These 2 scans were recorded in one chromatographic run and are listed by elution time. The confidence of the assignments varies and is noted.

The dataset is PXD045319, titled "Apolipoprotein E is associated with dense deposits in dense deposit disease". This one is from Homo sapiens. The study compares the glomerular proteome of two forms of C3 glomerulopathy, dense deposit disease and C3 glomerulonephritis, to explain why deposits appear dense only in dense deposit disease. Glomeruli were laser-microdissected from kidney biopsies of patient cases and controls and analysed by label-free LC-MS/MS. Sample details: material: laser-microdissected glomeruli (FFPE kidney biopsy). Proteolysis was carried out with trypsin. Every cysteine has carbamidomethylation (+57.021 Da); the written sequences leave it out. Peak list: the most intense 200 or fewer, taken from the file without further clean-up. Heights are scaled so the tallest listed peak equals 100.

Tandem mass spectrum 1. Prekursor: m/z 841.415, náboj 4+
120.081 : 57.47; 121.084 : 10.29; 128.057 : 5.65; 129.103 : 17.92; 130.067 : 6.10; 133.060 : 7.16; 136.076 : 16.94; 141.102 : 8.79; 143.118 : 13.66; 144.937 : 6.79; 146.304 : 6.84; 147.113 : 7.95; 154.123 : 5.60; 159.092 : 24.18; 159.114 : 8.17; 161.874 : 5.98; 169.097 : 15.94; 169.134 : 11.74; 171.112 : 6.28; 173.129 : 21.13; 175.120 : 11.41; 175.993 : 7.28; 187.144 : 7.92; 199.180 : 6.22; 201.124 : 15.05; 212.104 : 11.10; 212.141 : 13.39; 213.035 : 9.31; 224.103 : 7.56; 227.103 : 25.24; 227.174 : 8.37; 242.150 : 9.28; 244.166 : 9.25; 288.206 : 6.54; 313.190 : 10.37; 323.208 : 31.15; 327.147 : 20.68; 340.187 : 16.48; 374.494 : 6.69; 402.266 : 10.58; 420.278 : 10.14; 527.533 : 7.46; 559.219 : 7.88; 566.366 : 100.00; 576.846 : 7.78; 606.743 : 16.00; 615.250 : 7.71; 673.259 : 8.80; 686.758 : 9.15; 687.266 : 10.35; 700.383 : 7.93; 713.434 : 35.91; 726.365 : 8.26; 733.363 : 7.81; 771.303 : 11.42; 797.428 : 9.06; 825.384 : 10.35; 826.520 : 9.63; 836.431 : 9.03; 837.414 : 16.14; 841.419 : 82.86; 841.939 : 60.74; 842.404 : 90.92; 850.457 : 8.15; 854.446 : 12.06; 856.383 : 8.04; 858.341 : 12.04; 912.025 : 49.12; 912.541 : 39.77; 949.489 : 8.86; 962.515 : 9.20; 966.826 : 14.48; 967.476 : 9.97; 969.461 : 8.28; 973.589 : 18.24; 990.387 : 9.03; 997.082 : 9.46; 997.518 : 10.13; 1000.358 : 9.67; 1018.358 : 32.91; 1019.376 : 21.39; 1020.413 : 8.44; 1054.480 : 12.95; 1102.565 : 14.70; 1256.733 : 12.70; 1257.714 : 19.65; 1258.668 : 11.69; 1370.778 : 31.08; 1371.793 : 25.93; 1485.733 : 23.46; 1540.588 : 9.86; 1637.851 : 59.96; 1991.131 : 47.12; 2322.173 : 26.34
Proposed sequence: SCDK[Formyl]THTCPPCPAPELLGGPSVFLFPPKPK
How sure: 0.35
Other possibilities: nothing close
Fragment ions:
m/z 120.081: Imm-F
m/z 121.084: Imm-F+i
m/z 129.103: y1-H2O
m/z 147.113: y1
m/z 212.104: GGP internal
m/z 244.166: y2
m/z 323.208: PPK internal
m/z 340.187: PEL internal
m/z 566.366: y5
m/z 606.743: b10(2+)
m/z 686.758: b11(2+)
m/z 687.266: b11(2+)+i
m/z 713.434: y6
m/z 826.520: y7
m/z 841.419: p(4+)
m/z 858.341: b7
m/z 912.025: y17(2+)
m/z 973.589: y8
m/z 1000.358: b8-H2O
m/z 1256.733: y11
m/z 1370.778: y13
m/z 1540.588: b13
m/z 1991.131: y19

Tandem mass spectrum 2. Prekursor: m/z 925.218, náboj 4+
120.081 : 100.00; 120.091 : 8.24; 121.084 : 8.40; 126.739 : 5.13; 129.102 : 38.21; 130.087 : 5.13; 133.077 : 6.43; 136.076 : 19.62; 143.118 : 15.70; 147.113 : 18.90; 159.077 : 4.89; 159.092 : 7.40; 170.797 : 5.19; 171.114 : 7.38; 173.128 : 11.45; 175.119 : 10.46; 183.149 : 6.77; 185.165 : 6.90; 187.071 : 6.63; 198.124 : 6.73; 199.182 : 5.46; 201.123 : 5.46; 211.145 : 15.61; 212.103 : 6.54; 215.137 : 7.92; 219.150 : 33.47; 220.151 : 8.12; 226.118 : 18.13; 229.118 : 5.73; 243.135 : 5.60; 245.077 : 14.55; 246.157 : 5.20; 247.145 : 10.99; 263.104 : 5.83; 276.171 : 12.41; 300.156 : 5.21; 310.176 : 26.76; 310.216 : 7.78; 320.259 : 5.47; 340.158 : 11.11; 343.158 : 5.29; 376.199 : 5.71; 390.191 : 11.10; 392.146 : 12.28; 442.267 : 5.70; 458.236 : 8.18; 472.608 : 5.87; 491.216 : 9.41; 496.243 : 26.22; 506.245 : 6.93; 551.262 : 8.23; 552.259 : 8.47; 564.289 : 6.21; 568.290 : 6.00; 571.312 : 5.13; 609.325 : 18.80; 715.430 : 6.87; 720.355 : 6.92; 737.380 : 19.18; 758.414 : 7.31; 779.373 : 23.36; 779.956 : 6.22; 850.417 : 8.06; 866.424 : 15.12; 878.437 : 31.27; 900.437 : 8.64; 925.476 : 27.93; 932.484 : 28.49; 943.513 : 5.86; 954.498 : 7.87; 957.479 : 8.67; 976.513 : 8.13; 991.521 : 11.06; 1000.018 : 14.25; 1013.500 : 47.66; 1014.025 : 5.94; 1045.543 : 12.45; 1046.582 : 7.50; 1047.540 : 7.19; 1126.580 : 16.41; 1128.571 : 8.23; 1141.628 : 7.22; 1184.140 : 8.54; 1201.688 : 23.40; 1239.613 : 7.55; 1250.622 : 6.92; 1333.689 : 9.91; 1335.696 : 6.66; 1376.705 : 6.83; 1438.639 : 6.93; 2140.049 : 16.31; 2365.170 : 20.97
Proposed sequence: VFDEFKPLVEEPQNLIK[Methyl]QNCELFEQLGEYK
How sure: 0.30
Other possibilities: VFDEFKPLVEEPQNLIKQNCE[Methyl]LFEQLGEYK [0.10]
Fragment ions (best match):
m/z 120.081: Imm-F
m/z 121.084: Imm-F+i
m/z 129.102: y1-H2O
m/z 130.087: y1-NH3
m/z 136.076: Imm-Y
m/z 143.118: LG-CO internal
m/z 147.113: y1
m/z 159.077: GE-CO internal
m/z 171.114: LG internal
m/z 183.149: PL-CO internal
m/z 187.071: GE internal
m/z 198.124: PQ-CO internal
m/z 201.123: VE-CO internal
m/z 211.145: PL internal
m/z 219.150: a2
m/z 220.151: a2+i
m/z 226.118: PQ internal
m/z 229.118: VE internal
m/z 243.135: EL internal
m/z 245.077: DE internal
m/z 247.145: b2
m/z 263.104: FD internal
m/z 276.171: FK internal
m/z 300.156: LGE internal
m/z 310.176: y2
m/z 392.146: FDE internal
m/z 491.216: b4
m/z 496.243: y4
m/z 609.325: y5
m/z 720.355: y6-NH3
m/z 737.380: y6
m/z 866.424: y7
m/z 900.437: y14(2+)
m/z 976.513: b8
m/z 1013.500: y8
m/z 1126.580: y9
m/z 1333.689: b11
m/z 2140.049: y17
m/z 2365.170: y19